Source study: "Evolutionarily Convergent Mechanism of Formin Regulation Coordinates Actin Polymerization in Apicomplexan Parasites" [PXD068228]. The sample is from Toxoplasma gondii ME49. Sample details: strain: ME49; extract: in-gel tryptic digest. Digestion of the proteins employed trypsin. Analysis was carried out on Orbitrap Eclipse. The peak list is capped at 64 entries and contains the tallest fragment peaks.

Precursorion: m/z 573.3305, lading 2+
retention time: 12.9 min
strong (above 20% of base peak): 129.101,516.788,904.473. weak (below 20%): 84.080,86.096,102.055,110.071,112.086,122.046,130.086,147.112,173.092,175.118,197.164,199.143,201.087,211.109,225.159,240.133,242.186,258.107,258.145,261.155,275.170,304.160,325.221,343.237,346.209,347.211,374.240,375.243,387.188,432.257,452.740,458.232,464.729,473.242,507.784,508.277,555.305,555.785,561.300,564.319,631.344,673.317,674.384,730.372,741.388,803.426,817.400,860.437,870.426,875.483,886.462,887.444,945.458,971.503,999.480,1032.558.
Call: LKTEIEKER 99%
PTMs: none
Monoisotopic mass: 1144.6452 Da
Backbone bonds with an ion: 8 of 8
Measured neutral mass: 1144.646 Da
Order not shown by the fragments: none
Ions assigned: 904.473: y7+ | 516.788: y8++ | 803.426: y6+ | 242.186: b2+ | 674.384: y5+ | 564.319: p-H2O++ | 175.118: y1+ | 886.462: y7-H2O+ | 452.740: y7++ | 561.300: y4+ | 432.257: y3+ | 84.080: Imm-K-NH3 | 507.784: y8-H2O++ | 86.096: Imm-L/I | 343.237: b3+ | 387.188: int EKE | 258.145: int EK | 240.133: int EK-H2O | 508.277: y8-NH3++ | 225.159: b2-NH3+ | 887.444: y7-NH3+ | 304.160: y2+ | 325.221: b3-H2O+ | 102.055: Imm-E | 112.086: Imm-R-NH3